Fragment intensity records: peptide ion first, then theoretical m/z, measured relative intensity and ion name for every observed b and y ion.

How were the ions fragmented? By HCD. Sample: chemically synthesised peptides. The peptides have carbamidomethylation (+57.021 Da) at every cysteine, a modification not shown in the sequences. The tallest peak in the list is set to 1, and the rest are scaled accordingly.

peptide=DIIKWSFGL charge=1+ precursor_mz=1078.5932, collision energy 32
743.4086/0.350 "b6"
737.3981/0.480 "y6"
656.3766/0.680 "b5"
609.3031/0.090 "y5"
342.2024/0.440 "b3"
336.1918/0.100 "y3"
229.1183/1.000 "b2"

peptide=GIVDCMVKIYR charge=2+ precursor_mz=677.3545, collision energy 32
1183.5962/0.490 "y9"
1179.5901/0.020 "b10"
1084.5278/1.000 "y8"
1016.5267/0.040 "b9"
969.5009/0.480 "y7"
809.4702/0.380 "y6"
775.3477/0.040 "b7"
678.4297/0.440 "y5"
676.2793/0.060 "b6"
648.8438/0.100 "y10²⁺"
592.3018/1.000 "y9²⁺"
579.3613/0.520 "y4"
545.2388/0.040 "b5"
542.7675/0.610 "y8²⁺"
485.2541/0.540 "y7²⁺"
451.2664/0.290 "y3"
405.2387/0.030 "y6²⁺"
385.2082/0.080 "b4"
338.1823/0.290 "y2"
270.1812/0.120 "b3"
175.1190/0.260 "y1"
171.1128/0.550 "b2"

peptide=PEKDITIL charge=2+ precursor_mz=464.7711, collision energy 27
831.4822/0.133 "y7"
797.4404/0.560 "b7"
702.4396/0.093 "y6"
684.3563/1.000 "b6"
583.3086/0.307 "b5"
470.2245/0.120 "b4"
399.2238/0.760 "b7²⁺"
355.1976/0.093 "b3"
342.6818/0.293 "b6²⁺"
245.1860/0.387 "y2"
227.1026/0.093 "b2"
132.1019/0.707 "y1"

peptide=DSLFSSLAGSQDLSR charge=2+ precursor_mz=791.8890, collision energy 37
1267.6277/0.260 "y12"
1120.5593/0.820 "y11"
1033.5272/0.460 "y10"
946.4952/0.330 "y9"
833.4112/1.000 "y8"
762.3741/0.900 "y7"
705.3526/0.160 "y6"
618.3206/0.080 "y5"
550.2507/0.010 "b5"
490.2620/0.080 "y4"
463.2187/0.060 "b4"
417.2092/0.050 "y8²⁺"
375.2350/0.440 "y3"
316.1503/0.270 "b3"
262.1510/0.100 "y2"
203.0663/0.190 "b2"
175.1190/0.220 "y1"

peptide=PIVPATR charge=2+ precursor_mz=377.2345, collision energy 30
656.4090/0.240 "y6"
543.3250/0.640 "y5"
444.2565/1.000 "y4"
347.2037/0.030 "y3"
310.2125/0.050 "b3"
276.1666/0.020 "y2"
272.1661/0.020 "y5²⁺"
222.6319/0.050 "y4²⁺"
211.1441/0.650 "b2"
175.1190/0.190 "y1"

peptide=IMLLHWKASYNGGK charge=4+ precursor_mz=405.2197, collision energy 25
1010.5054/0.110 "y9"
824.4261/0.080 "y8"
696.3311/0.190 "y7"
687.3699/0.450 "y12²⁺"
679.3579/0.030 "b11²⁺"
630.8278/0.620 "y11²⁺"
625.2940/0.150 "y6"
574.2858/0.550 "y10²⁺"
538.2620/0.060 "y5"
505.7563/0.180 "y9²⁺"
502.2625/1.000 "y13³⁺"
458.5823/0.420 "y12³⁺"
453.2410/0.030 "b11³⁺"
420.8876/0.140 "y11³⁺"
412.7167/0.030 "y8²⁺"
383.1930/0.170 "y10³⁺"
375.1987/0.110 "y4"
358.2159/0.040 "b3"
313.1506/0.020 "y6²⁺"
261.1557/0.140 "y3"
245.1318/0.230 "b2"
204.1343/0.040 "y2"
147.1128/0.060 "y1"

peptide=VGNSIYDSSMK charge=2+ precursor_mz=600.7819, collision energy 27
1101.4882/0.430 "y10"
1044.4667/0.170 "y9"
930.4237/0.340 "y8"
843.3917/0.380 "y7"
730.3076/1.000 "y6"
567.2443/0.170 "y5"
522.7369/0.030 "y9²⁺"
471.2562/0.040 "b5"
452.2173/0.160 "y4"
365.1853/0.050 "y3"
358.1721/0.120 "b4"
278.1533/0.030 "y2"
271.1401/0.150 "b3"
157.0972/0.130 "b2"
147.1128/0.040 "y1"

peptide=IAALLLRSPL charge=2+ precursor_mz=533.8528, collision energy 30
953.6143/0.400 "y9"
882.5771/0.890 "y8"
838.5509/0.120 "b8"
811.5400/0.530 "y7"
751.5189/0.100 "b7"
698.4559/1.000 "y6"
585.3719/0.820 "y5"
482.3337/0.110 "b5"
472.2878/0.280 "y4"
406.2737/0.040 "y7²⁺"
369.2496/0.340 "b4"
349.7316/0.080 "y6²⁺"
316.1867/0.110 "y3"
256.1656/0.850 "b3"
229.1547/0.180 "y2"
185.1284/0.920 "b2"

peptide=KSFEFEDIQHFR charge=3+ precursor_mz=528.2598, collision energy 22
883.3832/0.200 "b7"
727.8386/1.000 "y11²⁺"
684.3226/0.200 "y10²⁺"
587.3049/0.200 "y4"
459.2463/0.400 "y3"
350.6981/0.400 "y5²⁺"

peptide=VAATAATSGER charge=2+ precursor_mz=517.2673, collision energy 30
934.4589/0.310 "y10"
863.4218/1.000 "y9"
792.3846/0.740 "y8"
691.3369/0.890 "y7"
620.2998/0.880 "y6"
549.2627/0.470 "y5"
448.2150/0.240 "y4"
432.2145/0.050 "y9²⁺"
414.2347/0.070 "b5"
396.6960/0.060 "y8²⁺"
361.1830/0.140 "y3"
343.1976/0.160 "b4"
304.1616/0.040 "y2"
242.1499/0.310 "b3"
175.1190/0.090 "y1"
171.1128/0.910 "b2"